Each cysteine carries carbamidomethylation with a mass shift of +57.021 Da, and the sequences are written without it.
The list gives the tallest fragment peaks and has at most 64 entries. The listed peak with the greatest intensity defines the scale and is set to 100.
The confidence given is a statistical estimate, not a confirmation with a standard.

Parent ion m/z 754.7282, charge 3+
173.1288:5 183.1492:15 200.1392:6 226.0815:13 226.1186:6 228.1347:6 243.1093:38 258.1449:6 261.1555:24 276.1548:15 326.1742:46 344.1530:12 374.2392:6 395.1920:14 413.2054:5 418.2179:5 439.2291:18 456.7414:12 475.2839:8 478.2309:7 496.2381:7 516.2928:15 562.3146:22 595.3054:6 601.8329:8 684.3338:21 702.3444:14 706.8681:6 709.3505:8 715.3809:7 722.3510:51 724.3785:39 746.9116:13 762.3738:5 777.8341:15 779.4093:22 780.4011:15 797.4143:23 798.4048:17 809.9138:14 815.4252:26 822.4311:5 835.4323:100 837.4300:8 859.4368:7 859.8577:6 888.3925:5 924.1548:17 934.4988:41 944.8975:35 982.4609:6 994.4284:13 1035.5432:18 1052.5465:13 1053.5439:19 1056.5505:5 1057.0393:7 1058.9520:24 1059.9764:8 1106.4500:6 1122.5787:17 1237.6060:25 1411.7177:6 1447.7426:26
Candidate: NQTLSASLPLDSTVICSTINK
Probability: 99%
Modifications: only the fixed ones
Formula: C95H164N26O35S
Calculated mass: 2261.1573 Da
Precursor error: +2.4 ppm
Source protein: Probable JmjC domain-containing histone demethylation protein 2C (JMJD1C, Q15652)
Residues: 1509-1529
Organism: Homo sapiens
Measured neutral mass: 2261.163 Da
Residues the ladder does not order: N1-Q2, L4-S7, P9-L10, N20-K21
Identified fragments: IN-CO internal (200.1392); b2-NH3 (226.0815); IN internal (228.1347); b2 (243.1093); y2 (261.1555); b3 (344.1530); y3 (374.2392); PLDS internal (413.2054); y7++ (418.2179); b4-H2O (439.2291); y4 (475.2839); y5 (562.3146); b7-H2O (684.3338); b7 (702.3444); y13-H2O++ (715.3809); y6 (722.3510); y13++ (724.3785); b8-H2O (797.4143); b8-NH3 (798.4048); b8 (815.4252); y7 (835.4323); y8 (934.4988); y9 (1035.5432); y10 (1122.5787); y11 (1237.6060); y13 (1447.7426)

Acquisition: organism=Homo sapiens. Sample conditions: strain: U2OS; extract: His10-SUMO-2 conjugate purification (denaturing). enzyme=trypsin. Fragmented using HCD.